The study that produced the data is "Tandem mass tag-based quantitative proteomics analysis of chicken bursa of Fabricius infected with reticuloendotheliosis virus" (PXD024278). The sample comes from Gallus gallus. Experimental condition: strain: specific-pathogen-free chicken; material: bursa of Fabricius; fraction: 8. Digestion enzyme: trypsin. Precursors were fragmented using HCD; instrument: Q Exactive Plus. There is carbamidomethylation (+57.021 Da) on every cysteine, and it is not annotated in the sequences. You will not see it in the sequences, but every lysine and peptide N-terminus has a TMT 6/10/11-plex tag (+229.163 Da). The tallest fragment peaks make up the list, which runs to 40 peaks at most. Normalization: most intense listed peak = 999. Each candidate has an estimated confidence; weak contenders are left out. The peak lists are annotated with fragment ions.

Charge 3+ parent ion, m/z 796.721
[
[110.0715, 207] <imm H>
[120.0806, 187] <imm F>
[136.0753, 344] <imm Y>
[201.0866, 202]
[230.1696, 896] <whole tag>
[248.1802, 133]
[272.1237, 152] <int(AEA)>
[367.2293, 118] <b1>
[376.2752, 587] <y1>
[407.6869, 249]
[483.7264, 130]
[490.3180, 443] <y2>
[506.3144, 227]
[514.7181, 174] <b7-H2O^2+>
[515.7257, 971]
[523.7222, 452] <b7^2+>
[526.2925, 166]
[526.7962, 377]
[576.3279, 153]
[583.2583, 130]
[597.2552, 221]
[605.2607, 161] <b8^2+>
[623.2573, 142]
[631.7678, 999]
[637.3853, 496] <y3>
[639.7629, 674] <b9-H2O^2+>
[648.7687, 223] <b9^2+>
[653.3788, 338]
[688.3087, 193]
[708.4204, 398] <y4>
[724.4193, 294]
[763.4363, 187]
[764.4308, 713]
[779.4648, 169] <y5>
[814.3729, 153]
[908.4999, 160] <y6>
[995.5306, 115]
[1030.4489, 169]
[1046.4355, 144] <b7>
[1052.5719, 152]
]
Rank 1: HM(diox)NADTDYSIAEAAFNK
Chance of being right: 85%
PTMs: dioxidation on M2
Theoretical neutral mass: 2387.1469 Da
Bond coverage: 10 of 16
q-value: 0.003
Protein match: Maltose/maltodextrin-binding periplasmic protein (malE, P0AEX9)
Organism: Escherichia coli
Observed mass: 2387.141 Da
Order not shown by the fragments: M2-D7, I10-A11